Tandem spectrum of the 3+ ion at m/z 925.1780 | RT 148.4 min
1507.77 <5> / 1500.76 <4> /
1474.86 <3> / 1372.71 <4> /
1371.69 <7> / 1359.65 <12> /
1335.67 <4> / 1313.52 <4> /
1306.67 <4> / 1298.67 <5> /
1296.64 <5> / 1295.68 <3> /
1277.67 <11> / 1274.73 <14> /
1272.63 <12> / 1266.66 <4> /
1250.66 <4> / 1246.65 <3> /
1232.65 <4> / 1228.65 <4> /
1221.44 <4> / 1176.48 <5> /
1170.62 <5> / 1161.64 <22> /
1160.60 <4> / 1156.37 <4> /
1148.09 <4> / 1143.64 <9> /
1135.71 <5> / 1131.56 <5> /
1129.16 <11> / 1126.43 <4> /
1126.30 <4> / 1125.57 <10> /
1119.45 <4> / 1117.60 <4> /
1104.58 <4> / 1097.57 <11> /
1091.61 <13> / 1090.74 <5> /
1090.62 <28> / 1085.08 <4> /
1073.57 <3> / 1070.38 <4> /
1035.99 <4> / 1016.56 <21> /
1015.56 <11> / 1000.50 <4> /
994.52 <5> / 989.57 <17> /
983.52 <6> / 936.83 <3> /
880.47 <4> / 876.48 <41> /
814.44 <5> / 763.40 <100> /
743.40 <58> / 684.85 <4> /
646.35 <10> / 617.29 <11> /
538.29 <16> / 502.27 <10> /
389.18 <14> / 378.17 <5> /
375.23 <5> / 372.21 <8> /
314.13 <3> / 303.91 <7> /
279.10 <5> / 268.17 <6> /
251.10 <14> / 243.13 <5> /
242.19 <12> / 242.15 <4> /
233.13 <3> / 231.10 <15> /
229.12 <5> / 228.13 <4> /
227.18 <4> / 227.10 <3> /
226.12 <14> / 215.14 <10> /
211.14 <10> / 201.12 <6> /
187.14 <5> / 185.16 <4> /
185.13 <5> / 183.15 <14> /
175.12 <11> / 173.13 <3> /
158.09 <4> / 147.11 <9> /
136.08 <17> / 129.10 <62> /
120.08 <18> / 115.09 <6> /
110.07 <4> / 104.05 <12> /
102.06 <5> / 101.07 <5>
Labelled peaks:
147.11 → y1 +K
538.29 → y4 +YLD
763.40 → y6 +PQ
876.48 → y7 +I
989.57 → y8 +I
1090.62 → y9 +T
1161.64 → y10 +A
1274.73 → y11 +L
1474.86 → y13 +SL
1097.57 → b10
1228.65 → b11 +M
129.10 → y1-H2O
1073.57 → y9-NH3
1143.64 → y10-H2O
211.14 → b4-NH3++
375.23 → b7-H2O++
684.85 → b13-H2O++
185.16 → a2
314.13 → int. PSE
389.18 → int. PQY
502.27 → int. IPQY
617.29 → int. PQYLD
101.07 → Imm-Q
102.06 → Imm-E
104.05 → Imm-M
136.08 → Imm-Y
Rank 1: VLKPSELSENMASLLATIIPQYLDK - probable, 90%
Modified residues: none
Elemental formula: C125H209N29O39S
Calculated monoisotopic mass: 2772.4983 Da
Precursor error: +5.0 ppm
Share of listed intensity explained: 46%
From protein: Aldehyde dehydrogenase, dimeric NADP-preferring (ALDH3A1, P30838)
Location: 136-160
Precursor neutral mass: 2772.512 Da
Order not fixed by the main ion series: V1-N10, S13-L14, P20-Q21, Y22-D24

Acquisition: The analysed material came from Homo sapiens. Frag. method: HCD.